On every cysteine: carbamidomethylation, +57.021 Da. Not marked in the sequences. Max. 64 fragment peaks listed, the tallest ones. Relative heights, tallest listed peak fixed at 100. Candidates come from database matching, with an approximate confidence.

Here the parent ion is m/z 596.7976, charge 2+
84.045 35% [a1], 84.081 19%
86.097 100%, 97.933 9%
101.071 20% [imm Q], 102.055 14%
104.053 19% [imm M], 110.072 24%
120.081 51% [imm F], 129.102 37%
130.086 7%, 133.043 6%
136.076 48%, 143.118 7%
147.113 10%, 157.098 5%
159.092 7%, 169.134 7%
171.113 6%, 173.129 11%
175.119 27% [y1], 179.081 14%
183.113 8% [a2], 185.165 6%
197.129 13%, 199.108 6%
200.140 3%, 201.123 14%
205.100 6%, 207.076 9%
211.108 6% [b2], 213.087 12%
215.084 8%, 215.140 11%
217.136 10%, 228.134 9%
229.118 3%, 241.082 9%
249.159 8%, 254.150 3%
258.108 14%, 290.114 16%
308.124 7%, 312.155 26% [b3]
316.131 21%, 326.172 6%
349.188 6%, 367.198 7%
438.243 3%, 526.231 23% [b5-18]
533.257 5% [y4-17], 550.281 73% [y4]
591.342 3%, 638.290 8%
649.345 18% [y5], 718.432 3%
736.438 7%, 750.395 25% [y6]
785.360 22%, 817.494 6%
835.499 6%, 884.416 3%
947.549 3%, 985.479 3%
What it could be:
1. (pyro)-QVTMTVPFMR 0.99
Molecular formula: C53H85N13O14S2
Error: +2.2 ppm
Share of listed intensity explained: 36%
Cleavages seen: 6 of 9
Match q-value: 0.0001
Organism: Nematostella vectensis
Observed mass: 1191.581 Da
Stretches of unproven order: Q1-V2, P7-M9

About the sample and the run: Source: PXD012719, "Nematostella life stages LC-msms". The specimen is from Nematostella vectensis. Proteolytic enzyme: trypsin. For these measurements the instrument was Q Exactive and fragmentation was done by HCD.